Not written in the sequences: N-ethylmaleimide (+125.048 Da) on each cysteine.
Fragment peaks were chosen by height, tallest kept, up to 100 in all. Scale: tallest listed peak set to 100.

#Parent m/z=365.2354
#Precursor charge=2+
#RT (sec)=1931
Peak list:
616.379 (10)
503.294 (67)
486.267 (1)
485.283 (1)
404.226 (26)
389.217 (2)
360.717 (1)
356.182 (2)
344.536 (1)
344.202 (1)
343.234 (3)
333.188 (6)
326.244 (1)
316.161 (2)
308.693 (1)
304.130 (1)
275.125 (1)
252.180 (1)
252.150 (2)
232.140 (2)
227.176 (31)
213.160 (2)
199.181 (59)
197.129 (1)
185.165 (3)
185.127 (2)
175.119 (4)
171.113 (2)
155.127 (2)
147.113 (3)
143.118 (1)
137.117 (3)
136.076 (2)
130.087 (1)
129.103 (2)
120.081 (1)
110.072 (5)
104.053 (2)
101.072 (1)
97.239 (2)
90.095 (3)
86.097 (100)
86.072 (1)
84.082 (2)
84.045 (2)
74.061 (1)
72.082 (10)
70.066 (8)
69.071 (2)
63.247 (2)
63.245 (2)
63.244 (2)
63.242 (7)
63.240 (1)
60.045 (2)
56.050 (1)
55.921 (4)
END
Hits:
1. ILVATGR: high, 99%
Chemical formula: C32H60N10O9; Monoisotopic mass: 728.4545 Da; Error: +2.4 ppm; Intensity explained: 81%; Bond coverage: 6 of 6; Protein's organism: Drosophila melanogaster; Observed mass: 728.456 Da; Order not fixed by the main ion series: none
Peak identities:
175.119,y1
232.140,y2
333.188,y3
404.226,y4
503.294,y5
252.150,y5 2+
616.379,y6
308.693,y6 2+
227.176,b2
326.244,b3
316.161,y3-NH3
485.283,y5-H2O
486.267,y5-NH3
199.181,a2
143.118,internal-VA-CO
171.113,internal-VA
185.165,internal-LV-CO
213.160,internal-LV
72.082,imm. V
74.061,imm. T
86.097,imm. L/I

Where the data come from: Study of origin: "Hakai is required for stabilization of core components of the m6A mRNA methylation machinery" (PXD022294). Material from Drosophila melanogaster was analysed. Recorded for this sample: strain: S2R+; material: cells; silac mix: Hakai knockdown (heavy) vs lacZ control knockdown (light), forward. Enzymatic digestion was performed using trypsin. Fragmentation was carried out by HCD, with Q Exactive Plus as the instrument.